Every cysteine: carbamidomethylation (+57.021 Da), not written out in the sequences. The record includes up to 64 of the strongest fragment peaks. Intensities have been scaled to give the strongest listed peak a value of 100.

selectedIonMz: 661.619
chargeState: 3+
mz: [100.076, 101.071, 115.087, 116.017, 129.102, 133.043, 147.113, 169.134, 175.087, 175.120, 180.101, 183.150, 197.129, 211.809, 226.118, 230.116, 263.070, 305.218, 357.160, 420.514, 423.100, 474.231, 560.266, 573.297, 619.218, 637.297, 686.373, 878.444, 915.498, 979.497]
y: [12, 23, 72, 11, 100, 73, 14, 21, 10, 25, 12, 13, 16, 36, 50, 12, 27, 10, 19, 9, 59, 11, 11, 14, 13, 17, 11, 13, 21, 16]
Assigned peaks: y1 = 175.12, y5 = 637.30, y7 = 878.44, y8 = 979.50, b2 = 263.07, b3 = 423.10, b5 = 619.22, y4-CH4SO = 474.23, y5-CH4SO = 573.30, internal CPV = 357.16, immonium Q = 101.07, immonium C(cam) = 133.04
Best hit: M(+15.99)DCPVCPQTQLVM(+15.99)SER
Certainty: highly likely, 90%
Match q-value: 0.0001
Species: Cupriavidus necator
Order not fixed by the main ion series: M1-D2, P4-V5, C6-Q8, Q10-L11, V12-E15

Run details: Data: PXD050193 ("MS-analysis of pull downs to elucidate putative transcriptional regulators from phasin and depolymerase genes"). The sample was taken from Cupriavidus necator H16. Experimental condition: strain: Re2058/pCB113 (derived from H16); material: promoter pull-down eluate from crude protein extract; medium: mineral salts medium with canola oil and urea; treatment: promoter DNA pull-down. Proteolysis: trypsin. The instrument used was Q Exactive HF. Where isotope peaks gave a fragment's charge, it was converted to its singly charged m/z.